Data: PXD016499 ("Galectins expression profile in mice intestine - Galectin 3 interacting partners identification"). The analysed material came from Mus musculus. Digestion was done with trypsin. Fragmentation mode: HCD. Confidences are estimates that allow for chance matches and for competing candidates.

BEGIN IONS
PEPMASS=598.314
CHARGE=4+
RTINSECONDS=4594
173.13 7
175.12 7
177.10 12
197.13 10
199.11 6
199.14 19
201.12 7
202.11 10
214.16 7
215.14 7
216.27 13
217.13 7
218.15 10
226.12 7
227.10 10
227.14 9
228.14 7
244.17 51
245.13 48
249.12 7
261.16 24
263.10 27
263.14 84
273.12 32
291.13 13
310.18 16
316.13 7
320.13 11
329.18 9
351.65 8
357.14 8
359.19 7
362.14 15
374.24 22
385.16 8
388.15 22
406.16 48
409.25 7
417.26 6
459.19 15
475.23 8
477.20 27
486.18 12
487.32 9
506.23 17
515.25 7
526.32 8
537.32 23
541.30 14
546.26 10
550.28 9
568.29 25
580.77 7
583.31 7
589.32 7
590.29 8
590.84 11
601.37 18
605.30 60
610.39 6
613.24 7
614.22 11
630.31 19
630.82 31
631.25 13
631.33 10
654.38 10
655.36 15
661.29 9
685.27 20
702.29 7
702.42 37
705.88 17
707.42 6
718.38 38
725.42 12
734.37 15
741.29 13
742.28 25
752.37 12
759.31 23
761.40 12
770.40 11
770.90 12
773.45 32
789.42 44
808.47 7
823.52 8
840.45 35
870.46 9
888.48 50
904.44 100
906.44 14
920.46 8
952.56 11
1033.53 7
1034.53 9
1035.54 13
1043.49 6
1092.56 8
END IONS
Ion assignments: 610.39 (y6) | 823.52 (y8 +GR) | 952.56 (y9 +E) | 526.32 (y10^2 +V) | 590.84 (y11^2 +E) | 655.36 (y12^2 +E) | 705.88 (y13^2 +T) | 770.40 (y14^2 +E) | 568.29 (b5) | 752.37 (b7 +PS) | 761.40 (y14-H2O^2) | 550.28 (b5-H2O) | 734.37 (b7-H2O) | 770.90 (y14^2+i)
Sequence: (+42.01)-AHFGLPSVETEEVEGRPPIGVK
Certainty: 30%